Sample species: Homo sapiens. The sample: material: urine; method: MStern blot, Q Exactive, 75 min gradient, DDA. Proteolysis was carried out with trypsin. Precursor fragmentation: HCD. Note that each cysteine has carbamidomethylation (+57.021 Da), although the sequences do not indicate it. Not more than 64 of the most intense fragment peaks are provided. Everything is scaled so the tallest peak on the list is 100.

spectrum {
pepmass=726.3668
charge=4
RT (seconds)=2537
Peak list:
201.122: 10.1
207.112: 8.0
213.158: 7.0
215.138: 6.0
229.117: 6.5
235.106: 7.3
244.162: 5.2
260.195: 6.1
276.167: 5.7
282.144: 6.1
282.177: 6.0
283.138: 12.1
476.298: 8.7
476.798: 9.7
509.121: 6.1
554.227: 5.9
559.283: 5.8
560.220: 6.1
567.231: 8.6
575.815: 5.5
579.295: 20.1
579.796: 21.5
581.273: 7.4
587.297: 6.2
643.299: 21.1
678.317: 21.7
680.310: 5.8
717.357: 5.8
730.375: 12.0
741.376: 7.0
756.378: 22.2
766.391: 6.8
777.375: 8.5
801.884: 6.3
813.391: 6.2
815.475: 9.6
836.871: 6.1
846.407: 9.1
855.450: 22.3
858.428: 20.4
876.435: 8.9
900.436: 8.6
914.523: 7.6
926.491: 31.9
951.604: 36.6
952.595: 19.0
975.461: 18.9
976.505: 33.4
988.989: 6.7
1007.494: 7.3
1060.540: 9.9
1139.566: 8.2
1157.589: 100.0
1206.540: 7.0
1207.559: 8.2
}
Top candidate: GQDDKVLVATCTSANGKPPSVVSWETR
Confidence: highly likely
Molecular formula: C123H200N36O43S; Calculated monoisotopic mass: 2901.4291 Da; Explained intensity: 49%; From protein: Nectin-1 (NECTIN1, Q15223); Position in protein: 162-188; Protein's organism: Homo sapiens; Precursor neutral mass: 2901.438 Da; Residues the ladder does not order: G1-V6, T10-C11, T12-K17, P19-V21, S23-E25, T26-R27
Annotated peaks: y(2) +TR (276.17), y(5) +SWE (678.32), y(6) +V (777.38), y(9) +PSV (1060.54), y(10) +P (1157.59), y(10)++ (579.30), y(16)++ (858.43), y(18)++ +TC (988.99), b(6) (643.30), b(7) +L (756.38), b(8) +V (855.45), b(9) +A (926.49), b(25)+++ (876.44), y(10)-H2O (1139.57), internal VL (213.16), internal PPS (282.14), y(10)++ isotope (579.80)